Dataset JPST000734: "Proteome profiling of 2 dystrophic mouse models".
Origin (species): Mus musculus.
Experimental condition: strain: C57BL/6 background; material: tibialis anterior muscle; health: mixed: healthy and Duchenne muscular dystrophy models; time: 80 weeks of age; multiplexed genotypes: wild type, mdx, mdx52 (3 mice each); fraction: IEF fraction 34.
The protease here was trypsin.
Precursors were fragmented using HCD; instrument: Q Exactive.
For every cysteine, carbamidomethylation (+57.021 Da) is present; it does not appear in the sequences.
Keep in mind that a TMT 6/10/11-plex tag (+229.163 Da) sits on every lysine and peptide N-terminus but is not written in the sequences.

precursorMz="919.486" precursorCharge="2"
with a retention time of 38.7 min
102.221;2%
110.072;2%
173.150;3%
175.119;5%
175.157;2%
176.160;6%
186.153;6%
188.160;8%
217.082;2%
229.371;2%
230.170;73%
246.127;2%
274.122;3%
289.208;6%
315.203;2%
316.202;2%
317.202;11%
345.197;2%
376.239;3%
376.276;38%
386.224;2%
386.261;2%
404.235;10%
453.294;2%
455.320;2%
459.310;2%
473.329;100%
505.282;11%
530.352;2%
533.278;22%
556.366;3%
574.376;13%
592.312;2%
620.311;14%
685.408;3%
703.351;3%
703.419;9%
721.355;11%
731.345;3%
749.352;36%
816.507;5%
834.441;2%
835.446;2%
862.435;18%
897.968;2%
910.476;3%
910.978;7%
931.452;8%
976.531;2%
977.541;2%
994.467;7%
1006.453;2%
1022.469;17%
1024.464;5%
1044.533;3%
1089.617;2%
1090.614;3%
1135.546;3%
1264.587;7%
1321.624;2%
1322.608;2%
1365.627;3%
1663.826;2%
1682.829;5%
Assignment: SSESELCIETPK
Est. probability: 99%
Modifications: only the fixed ones
Explained intensity: 84%
Organism: Mus musculus
Stretches of unproven order: none
Peak identities: y1 (376.28); y2 (473.33); y3 (574.38); y4 (703.42); y5 (816.51); y6 (976.53); y7 (1089.62); b1 (317.20); b2 (404.24); b3 (533.28); b4 (620.31); b5 (749.35); b6 (862.44); b7 (1022.47); b8 (1135.55); b9 (1264.59); y2-H2O (455.32); y3-H2O (556.37); y4-H2O (685.41); b2-H2O (386.22); b5-H2O (731.35); a1 (289.21); a2 (376.24); a3 (505.28); a4 (592.31); a5 (721.36); a6 (834.44); a7 (994.47); precursor-H2O 2+ (910.48); precursor-NH3 2+ (910.98); int. SE (217.08); int. LC-CO (246.13); int. LC (274.12); tag ion (230.17); a6 isotope (835.45); y6 isotope (977.54)